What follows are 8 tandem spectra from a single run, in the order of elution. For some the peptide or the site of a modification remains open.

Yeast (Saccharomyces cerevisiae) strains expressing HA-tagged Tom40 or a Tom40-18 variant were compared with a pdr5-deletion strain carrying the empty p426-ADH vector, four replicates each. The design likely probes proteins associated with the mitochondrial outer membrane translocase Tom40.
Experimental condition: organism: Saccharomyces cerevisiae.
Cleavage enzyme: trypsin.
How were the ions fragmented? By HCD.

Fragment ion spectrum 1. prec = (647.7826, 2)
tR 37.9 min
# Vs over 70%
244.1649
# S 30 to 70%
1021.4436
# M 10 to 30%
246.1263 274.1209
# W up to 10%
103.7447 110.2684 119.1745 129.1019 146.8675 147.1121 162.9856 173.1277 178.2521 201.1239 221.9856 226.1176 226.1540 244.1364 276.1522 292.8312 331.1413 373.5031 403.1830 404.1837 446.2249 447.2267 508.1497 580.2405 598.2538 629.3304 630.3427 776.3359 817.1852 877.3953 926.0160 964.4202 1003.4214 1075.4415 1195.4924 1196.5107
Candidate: VC[+71.0371]GSTEGENAEK (prob. 90%)
Neutral mass: 1293.551 Da
Peak annotations: 147.1121 y1; 276.1522 y2; 776.3359 y7; 877.3953 y8; 964.4202 y9; 1021.4436 y10; 1195.4924 y11; 598.2538 y11^2+; 274.1209 b2; 331.1413 b3; 129.1019 y1-H2O; 1003.4214 y10-H2O; 246.1263 a2

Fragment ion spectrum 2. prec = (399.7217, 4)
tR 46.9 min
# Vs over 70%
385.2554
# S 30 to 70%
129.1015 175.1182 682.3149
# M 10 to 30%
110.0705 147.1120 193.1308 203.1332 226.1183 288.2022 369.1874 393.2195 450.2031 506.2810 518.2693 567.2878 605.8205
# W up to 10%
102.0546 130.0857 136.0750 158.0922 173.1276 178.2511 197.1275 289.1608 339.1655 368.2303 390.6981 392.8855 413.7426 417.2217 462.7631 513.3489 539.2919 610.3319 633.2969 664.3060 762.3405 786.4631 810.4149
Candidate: unidentified
Neutral mass: 1594.858 Da

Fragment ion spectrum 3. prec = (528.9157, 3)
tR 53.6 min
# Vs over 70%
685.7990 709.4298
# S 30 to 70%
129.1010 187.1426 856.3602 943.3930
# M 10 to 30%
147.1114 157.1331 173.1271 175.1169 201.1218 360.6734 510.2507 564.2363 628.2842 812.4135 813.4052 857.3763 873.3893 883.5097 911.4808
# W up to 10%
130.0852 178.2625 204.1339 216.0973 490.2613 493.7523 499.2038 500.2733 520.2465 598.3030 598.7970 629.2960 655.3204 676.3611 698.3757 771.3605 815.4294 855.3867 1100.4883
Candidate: TIDKEYDMEERR (prob. 90%)
Modifications: none
Mass error: +0.2 ppm
Cleavages seen: 5 of 11
Neutral mass: 1583.725 Da
Peak annotations: 175.1169 y1; 360.6734 y5^2+; 564.2363 y8^2+; 628.2842 y9^2+; 685.7990 y10^2+; 187.1426 a2

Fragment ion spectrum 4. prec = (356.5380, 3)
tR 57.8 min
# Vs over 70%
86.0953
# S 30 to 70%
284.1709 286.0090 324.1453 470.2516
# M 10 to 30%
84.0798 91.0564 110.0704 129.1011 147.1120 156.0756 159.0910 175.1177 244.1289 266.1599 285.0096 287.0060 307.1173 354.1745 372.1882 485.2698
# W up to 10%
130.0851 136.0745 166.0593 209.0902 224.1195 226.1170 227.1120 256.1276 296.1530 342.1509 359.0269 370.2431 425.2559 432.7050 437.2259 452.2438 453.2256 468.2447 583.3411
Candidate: DKQLIWHK (prob. 99%)
Modifications: none
Mass error: -0.2 ppm
Cleavages seen: 6 of 7
Neutral mass: 1066.592 Da
Peak annotations: 147.1120 y1; 284.1709 y2; 470.2516 y3; 583.3411 y4; 244.1289 b2; 372.1882 b3; 485.2698 b4; 129.1011 y1-H2O; 130.0851 y1-NH3; 266.1599 y2-H2O; 453.2256 y3-NH3; 227.1120 y3-NH3^2+; 226.1170 b2-H2O; 354.1745 b3-H2O; 468.2447 b4-NH3; 452.2438 b7-H2O^2+; 296.1530 internal WH-CO; 324.1453 internal WH; 370.2431 internal KQL; 437.2259 internal IWH; 84.0798 Imm-K-NH3; 86.0953 Imm-L/I; 110.0704 Imm-H; 159.0910 Imm-W

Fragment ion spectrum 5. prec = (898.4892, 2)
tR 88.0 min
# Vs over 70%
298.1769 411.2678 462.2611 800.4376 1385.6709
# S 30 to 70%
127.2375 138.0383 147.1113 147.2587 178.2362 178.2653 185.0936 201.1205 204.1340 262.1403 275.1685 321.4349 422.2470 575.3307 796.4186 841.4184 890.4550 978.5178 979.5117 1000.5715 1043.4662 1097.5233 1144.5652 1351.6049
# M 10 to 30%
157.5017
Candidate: FGIQVNHSLPQISIDK (prob. 90%)
Modifications: none
Mass error: +0.6 ppm
Cleavages seen: 6 of 15
Neutral mass: 1794.964 Da
Peak annotations: 147.1113 y1; 262.1403 y2; 462.2611 y4; 575.3307 y5; 800.4376 y7; 1000.5715 y9; 796.4186 b7; 978.5178 b9-H2O; 979.5117 b9-NH3; 298.1769 internal SLP

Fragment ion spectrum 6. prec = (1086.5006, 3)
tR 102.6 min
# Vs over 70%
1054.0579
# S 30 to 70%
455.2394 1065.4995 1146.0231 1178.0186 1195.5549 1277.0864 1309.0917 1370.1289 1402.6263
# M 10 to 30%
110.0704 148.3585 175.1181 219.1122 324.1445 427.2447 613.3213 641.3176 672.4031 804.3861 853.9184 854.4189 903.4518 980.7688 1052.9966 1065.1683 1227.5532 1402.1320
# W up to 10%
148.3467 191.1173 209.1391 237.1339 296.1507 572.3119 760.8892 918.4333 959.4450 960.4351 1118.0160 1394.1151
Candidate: AFVHWYVGEGM[+15.9949]EEGEFTEAREDLAALER (prob. 90%)
Modifications: oxidation on M11
Mass error: +0.9 ppm
Cleavages seen: 12 of 27
Neutral mass: 3256.480 Da
Peak annotations: 175.1181 y1; 672.4031 y6; 572.3119 y10^2+; 760.8892 y13^2+; 853.9184 y15^2+; 918.4333 y16^2+; 1178.0186 y21^2+; 1227.5532 y22^2+; 1309.0917 y23^2+; 1402.1320 y24^2+; 980.7688 y25^3+; 219.1122 b2; 455.2394 b4; 641.3176 b5; 804.3861 b6; 903.4518 b7; 1146.0231 y21-CH4SO^2+; 1195.5549 y22-CH4SO^2+; 1277.0864 y23-CH4SO^2+; 1370.1289 y24-CH4SO^2+; 191.1173 a2; 427.2447 a4; 613.3213 a5; 1065.1683 prec-CH4SO^3+; 110.0704 Imm-H; 854.4189 y15^2+ 13C; 1065.4995 prec-CH4SO^3+ 13C; 1402.6263 y24^2+ 13C

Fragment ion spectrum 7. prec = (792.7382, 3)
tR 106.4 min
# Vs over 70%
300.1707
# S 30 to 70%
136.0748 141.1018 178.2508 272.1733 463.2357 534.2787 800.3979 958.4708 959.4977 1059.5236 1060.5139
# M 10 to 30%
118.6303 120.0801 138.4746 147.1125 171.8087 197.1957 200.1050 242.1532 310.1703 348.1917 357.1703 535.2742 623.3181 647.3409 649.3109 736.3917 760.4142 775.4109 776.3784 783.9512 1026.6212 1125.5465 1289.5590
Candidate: LWYAILQAQTETGTPFM[+15.9949]VYK (prob. 90%)
Modifications: oxidation on M17
Mass error: +2.4 ppm
Cleavages seen: 8 of 19
Neutral mass: 2375.193 Da
Peak annotations: 147.1125 y1; 310.1703 y2; 800.3979 y6; 958.4708 y8; 1059.5236 y9; 300.1707 b2; 463.2357 b3; 534.2787 b4; 272.1733 a2; 200.1050 internal QA; 348.1917 internal YAI; 120.0801 Imm-F; 136.0748 Imm-Y

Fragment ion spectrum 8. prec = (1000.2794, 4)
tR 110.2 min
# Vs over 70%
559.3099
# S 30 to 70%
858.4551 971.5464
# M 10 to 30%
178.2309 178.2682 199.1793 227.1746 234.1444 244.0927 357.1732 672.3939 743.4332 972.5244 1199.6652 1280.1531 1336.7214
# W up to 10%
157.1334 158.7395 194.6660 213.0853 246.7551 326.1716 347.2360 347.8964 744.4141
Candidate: ILGTGGTIASKAIDSSQTAGYHVDLTIQDLLDAIPDISK (prob. 60%)
Neutral mass: 3997.088 Da
Peak annotations: 234.1444 y2; 559.3099 y5; 672.3939 y6; 743.4332 y7; 858.4551 y8; 971.5464 y9; 1199.6652 y11; 227.1746 b2; 199.1793 a2; 213.0853 internal PD; 244.0927 internal QD; 326.1716 internal IPD